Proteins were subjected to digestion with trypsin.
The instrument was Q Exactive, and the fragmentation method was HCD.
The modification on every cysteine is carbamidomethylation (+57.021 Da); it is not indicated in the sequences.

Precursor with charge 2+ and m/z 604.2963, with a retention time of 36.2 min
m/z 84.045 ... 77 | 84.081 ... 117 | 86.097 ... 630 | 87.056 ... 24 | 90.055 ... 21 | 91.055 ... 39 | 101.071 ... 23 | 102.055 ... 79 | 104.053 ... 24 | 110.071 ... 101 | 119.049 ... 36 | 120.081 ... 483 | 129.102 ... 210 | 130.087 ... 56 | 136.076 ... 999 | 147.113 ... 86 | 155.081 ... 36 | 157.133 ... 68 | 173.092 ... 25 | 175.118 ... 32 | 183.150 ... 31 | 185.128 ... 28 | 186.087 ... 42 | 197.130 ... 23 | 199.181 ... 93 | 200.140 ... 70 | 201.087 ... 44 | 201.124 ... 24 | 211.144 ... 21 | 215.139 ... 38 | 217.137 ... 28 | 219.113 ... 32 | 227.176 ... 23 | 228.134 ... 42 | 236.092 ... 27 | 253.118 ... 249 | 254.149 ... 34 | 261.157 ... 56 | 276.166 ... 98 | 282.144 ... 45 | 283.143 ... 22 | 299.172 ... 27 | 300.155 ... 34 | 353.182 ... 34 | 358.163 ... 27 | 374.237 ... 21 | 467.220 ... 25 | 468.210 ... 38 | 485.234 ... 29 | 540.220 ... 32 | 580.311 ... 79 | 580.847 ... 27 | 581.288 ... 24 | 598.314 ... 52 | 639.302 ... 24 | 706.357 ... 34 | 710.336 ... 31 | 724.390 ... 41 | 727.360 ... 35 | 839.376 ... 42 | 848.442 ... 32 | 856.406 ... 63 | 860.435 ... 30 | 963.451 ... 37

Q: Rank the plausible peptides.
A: EAVANIEEVYA [99%]

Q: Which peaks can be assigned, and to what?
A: 90.055 [y1+], 253.118 [y2+], 201.087 [b2+], 300.155 [b3+], 485.234 [b5+], 598.314 [b6+], 727.360 [b7+], 856.406 [b8+], 282.144 [b3-H2O+], 353.182 [b4-H2O+], 467.220 [b5-H2O+], 468.210 [b5-NH3+], 580.311 [b6-H2O+], 581.288 [b6-NH3+], 710.336 [b7-NH3+], 839.376 [b8-NH3+], 102.055 [a1+], 173.092 [a2+], 186.087 [AN internal], 200.140 [NI-CO internal], 228.134 [NI internal], 299.172 [ANI internal], 358.163 [EEV internal], 84.045 [E-H2O immonium], 86.097 [L/I immonium], 87.056 [N immonium], 136.076 [Y immonium]

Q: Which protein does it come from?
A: Large ribosomal subunit protein uL4 (rplD, B0MGT8, Anaerostipes caccae), residues 196 to 206.

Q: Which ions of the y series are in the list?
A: y1 and y2.

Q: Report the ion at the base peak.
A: Assignment for m/z 136.076: Y immonium, i.e. the immonium ion of tyrosine.

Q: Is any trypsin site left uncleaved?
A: No, none.